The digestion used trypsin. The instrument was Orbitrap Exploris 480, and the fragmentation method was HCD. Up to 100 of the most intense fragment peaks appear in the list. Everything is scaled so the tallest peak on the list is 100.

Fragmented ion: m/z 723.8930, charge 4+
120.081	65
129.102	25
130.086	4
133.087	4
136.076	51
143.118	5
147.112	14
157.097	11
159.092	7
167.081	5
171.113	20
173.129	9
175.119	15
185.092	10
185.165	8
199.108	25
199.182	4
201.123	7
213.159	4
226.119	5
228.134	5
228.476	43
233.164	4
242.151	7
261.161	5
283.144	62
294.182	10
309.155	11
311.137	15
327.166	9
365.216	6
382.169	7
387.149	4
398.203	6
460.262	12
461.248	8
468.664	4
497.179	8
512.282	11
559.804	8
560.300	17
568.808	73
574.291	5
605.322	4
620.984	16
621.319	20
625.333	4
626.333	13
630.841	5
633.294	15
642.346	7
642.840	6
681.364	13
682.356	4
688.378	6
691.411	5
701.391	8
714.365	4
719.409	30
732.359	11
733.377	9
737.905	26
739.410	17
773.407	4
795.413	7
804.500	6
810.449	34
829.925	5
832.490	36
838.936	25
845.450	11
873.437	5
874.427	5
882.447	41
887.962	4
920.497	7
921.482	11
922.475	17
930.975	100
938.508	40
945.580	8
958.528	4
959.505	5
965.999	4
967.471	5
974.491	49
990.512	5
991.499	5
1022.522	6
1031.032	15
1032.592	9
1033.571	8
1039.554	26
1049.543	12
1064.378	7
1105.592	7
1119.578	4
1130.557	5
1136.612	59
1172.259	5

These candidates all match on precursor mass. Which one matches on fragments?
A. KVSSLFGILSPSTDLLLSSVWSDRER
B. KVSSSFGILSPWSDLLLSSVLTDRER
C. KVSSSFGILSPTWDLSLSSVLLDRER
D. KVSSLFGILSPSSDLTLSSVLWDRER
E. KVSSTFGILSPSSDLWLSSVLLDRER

Select D (KVSSLFGILSPSSDLTLSSVLWDRER).

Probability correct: 99%
Identified fragments: 175.119 [y1] | 460.262 [y3] | 574.291 [y9++] | 630.841 [y10++] | 681.364 [y11++] | 737.905 [y12++] | 795.413 [y13++] | 838.936 [y14++] | 882.447 [y15++] | 930.975 [y16++] | 620.984 [y16+++] | 974.491 [y17++] | 1031.032 [y18++] | 719.409 [b7] | 832.490 [b8] | 945.580 [b9] | 1130.557 [y9-NH3] | 829.925 [y14-H2O++] | 873.437 [y15-H2O++] | 922.475 [y16-NH3++] | 1022.522 [y18-NH3++] | 701.391 [b7-H2O] | 691.411 [a7] | 804.500 [a8] | 387.149 [int(PSSD)] | 120.081 [Imm-F] | 159.092 [Imm-W] | 621.319 [y16+++ isotope]